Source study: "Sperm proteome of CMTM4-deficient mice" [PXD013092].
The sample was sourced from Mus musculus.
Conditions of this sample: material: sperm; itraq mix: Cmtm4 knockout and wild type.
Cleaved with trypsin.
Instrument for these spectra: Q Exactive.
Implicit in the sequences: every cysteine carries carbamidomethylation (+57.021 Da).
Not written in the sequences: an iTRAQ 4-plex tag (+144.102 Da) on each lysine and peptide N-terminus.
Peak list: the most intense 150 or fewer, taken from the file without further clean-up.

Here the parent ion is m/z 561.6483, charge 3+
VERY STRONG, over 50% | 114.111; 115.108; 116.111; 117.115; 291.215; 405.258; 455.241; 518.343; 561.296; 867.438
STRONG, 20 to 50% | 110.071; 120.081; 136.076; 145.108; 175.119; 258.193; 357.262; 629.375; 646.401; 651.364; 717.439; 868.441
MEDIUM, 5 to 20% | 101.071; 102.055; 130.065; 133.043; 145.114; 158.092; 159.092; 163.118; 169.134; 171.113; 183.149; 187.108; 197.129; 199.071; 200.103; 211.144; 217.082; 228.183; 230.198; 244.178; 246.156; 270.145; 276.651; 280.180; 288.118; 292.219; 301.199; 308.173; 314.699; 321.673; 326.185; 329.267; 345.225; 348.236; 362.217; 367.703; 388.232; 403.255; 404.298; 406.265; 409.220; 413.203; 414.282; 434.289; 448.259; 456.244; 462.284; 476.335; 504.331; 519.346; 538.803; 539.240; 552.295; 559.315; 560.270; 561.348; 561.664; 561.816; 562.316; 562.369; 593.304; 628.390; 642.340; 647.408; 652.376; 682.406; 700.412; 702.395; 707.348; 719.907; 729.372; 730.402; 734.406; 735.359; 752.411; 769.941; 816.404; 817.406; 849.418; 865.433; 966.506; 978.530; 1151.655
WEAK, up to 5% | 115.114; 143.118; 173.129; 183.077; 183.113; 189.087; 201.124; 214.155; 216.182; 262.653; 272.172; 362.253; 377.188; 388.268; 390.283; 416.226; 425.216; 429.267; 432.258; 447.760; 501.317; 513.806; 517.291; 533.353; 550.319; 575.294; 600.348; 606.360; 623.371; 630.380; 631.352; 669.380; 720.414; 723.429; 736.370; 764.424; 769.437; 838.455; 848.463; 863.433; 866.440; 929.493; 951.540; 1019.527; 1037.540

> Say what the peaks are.
291.215 [y1+ +K], 405.258 [y2+ +N], 518.343 [y3+ +L], 646.401 [y4+ +Q], 717.439 [y5+ +A], 308.173 [b1+ +Y], 455.241 [b2+ +F], 552.295 [b3+ +P], 651.364 [b4+ +V], 752.411 [b5+ +T], 867.438 [b6+ +D], 966.506 [b7+ +V], 1037.540 [b8+ +A], 388.232 [y2-NH3+], 501.317 [y3-NH3+], 628.390 [y4-H2O+], 629.375 [y4-NH3+], 700.412 [y5-NH3+], 734.406 [b5-H2O+], 1019.527 [b8-H2O+], 280.180 [a1+], 623.371 [a4+], 143.118 [VA-CO internal], 169.134 [PV-CO internal], 171.113 [VA internal], 173.129 [VT-CO internal], 183.113 [VT-H2O internal], 189.087 [TD-CO internal], 197.129 [PV internal], 199.071 [TD-H2O internal], 200.103 [AQ internal], 201.124 [VT internal], 217.082 [TD internal], 413.203 [PVTD internal], 101.071 [immonium Q], 120.081 [immonium F], 136.076 [immonium Y], 145.108 [tag ion], 114.111 [tag reporter], 115.108 [tag reporter], 115.114 [tag reporter], 116.111 [tag reporter], 117.115 [tag reporter], 292.219 [y1+ isotope], 406.265 [y2+ isotope], 456.244 [b2+ isotope], 519.346 [y3+ isotope], 630.380 [y4-NH3+ isotope], 647.408 [y4+ isotope], 868.441 [b6+ isotope]

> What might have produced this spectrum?
YFPVTDVAQLNK
ID confidence: 99%

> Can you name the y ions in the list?
y1, y2, y3, y4 and y5.

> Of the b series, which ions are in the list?
b1, b2, b3, b4, b5, b6, b7 and b8.

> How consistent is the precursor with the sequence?
From the calculated m/z, 561.6500, an error of -3.1 ppm follows.

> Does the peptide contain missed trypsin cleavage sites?
No site was missed.